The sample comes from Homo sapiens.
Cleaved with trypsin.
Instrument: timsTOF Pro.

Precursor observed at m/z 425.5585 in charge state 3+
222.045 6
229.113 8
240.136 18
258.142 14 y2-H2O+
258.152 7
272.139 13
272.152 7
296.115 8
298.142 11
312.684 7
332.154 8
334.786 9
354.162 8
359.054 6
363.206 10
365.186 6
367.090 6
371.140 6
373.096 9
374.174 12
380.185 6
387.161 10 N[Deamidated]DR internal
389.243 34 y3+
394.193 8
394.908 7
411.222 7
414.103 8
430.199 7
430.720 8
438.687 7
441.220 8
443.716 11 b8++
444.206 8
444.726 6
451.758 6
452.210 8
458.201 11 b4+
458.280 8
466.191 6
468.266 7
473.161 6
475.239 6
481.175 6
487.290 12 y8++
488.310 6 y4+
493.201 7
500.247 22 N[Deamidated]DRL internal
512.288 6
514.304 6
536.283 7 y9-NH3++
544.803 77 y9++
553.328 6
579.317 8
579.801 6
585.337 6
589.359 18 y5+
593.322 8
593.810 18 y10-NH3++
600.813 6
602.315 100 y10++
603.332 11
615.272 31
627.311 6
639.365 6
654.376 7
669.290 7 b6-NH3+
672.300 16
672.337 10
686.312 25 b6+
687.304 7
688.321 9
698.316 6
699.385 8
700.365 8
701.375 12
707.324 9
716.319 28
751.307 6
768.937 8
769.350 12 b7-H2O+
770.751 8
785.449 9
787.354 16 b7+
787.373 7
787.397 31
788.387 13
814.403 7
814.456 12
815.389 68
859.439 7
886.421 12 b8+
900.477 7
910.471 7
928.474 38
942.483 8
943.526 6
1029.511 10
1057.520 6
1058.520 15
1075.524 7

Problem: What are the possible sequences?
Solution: AN[Deamidated]DRLDTVLEK (very high)

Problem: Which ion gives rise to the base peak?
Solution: m/z 602.315, ion y10++, the last 10 residues (NDRLDTVLEK), charge 2+.

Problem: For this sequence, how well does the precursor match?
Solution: Error +1.8 ppm vs. calculated m/z 425.5577.

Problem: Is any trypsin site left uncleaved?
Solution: 1, after R4.